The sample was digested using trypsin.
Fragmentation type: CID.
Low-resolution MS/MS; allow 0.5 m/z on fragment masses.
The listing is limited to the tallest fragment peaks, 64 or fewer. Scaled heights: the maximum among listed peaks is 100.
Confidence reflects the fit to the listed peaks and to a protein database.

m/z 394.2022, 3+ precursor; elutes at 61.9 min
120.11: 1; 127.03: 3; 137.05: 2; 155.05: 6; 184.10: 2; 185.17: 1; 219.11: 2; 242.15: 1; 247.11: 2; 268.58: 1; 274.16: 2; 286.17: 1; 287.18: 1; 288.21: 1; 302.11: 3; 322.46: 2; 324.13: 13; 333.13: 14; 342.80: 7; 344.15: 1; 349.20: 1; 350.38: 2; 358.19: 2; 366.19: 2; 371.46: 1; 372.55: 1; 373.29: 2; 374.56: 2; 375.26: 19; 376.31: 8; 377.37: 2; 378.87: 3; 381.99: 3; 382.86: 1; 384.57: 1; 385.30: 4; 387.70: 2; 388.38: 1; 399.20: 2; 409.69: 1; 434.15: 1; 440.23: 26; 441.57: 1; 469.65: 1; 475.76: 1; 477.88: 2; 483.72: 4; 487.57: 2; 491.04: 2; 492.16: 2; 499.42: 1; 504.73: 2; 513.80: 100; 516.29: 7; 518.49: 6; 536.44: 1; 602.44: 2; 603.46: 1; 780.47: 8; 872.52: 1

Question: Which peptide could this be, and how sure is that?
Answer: GPFVDEHLMK(+8.01) - 99%

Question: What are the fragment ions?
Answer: a(2) (127.03); b(3) (302.11); y(5)-H2O²⁺ (324.13); y(5)²⁺ (333.13); a(4) (373.29); y(9)³⁺ (375.26); y(7)²⁺ (440.23); y(8)²⁺ or b(9)²⁺ (513.80); b(5) (516.29); y(6) (780.47)

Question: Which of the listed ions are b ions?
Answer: b3 and b5.

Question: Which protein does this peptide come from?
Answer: Small ribosomal subunit protein uS19 (rpsS, A6QJ88), residues 8 to 17.